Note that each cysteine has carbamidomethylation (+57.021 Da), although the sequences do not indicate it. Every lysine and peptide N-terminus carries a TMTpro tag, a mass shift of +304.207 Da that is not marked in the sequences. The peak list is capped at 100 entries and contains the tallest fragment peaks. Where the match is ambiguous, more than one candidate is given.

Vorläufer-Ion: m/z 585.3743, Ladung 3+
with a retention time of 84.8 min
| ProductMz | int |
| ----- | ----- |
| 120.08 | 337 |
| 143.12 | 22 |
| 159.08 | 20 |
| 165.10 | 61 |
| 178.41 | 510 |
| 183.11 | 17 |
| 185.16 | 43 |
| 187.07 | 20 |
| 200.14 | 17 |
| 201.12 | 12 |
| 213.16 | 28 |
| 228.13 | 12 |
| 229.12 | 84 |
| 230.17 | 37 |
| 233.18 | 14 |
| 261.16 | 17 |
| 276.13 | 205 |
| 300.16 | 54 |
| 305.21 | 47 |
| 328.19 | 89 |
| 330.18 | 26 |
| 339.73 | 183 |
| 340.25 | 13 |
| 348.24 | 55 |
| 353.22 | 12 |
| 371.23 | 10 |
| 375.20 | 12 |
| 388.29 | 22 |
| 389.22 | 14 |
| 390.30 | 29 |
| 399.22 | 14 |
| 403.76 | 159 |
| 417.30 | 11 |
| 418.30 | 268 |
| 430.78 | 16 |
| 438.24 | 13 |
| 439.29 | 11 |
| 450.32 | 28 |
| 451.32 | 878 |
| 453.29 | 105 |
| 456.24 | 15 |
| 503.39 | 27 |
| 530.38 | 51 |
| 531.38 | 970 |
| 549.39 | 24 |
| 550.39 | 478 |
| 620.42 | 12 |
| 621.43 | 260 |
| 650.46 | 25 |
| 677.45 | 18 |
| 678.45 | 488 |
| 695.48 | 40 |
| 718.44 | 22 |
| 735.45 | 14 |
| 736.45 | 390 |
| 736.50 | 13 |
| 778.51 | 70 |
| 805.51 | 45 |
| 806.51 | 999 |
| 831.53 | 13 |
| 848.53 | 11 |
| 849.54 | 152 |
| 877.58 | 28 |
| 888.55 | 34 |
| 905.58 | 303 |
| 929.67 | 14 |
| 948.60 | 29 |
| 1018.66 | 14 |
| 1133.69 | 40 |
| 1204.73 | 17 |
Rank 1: LIFQVLDAVK
Est. probability: 0.99
Mods: only the fixed ones | Chemical formula: C71[13C]14H142N14[15N]4O20 | Calculated mass: 1753.0999 Da | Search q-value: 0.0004 | Protein match: Calcium/calmodulin-dependent protein kinase type 1 (CAMK1, Q14012) | Precursor neutral mass: 1753.101 Da | Residues the ladder does not order: none
Peaks accounted for:
immonium F 120.08
int DA-CO 159.08
int VL-CO 185.16
int DA 187.07
int QV-CO 200.14
int LD-CO 201.12
int VL 213.16
int QV 228.13
int LD 229.12
int IF 261.16
int FQ 276.13
int LDA 300.16
tag ion 305.21
int VLD 328.19
int FQV 375.20
int IFQ 389.22
a1 390.30
int VLDA 399.22
b1 418.30
y1 451.32
int QVLD 456.24
a2 503.39
b2 531.38
y2 550.39
y3 621.43
a3 650.46
b3 678.45
y4-H2O 718.44
y4 736.45
a4 778.51
b4 806.51
y5-H2O 831.53
y5 849.54
a5 877.58
b5-NH3 888.55
b5 905.58
y6 948.60
b6 1018.66
b7 1133.69
b8 1204.73

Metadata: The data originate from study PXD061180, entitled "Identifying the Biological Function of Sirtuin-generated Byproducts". Sample: Homo sapiens. For digestion, trypsin was used. Fragmentation: HCD; instrument: Orbitrap Fusion Lumos.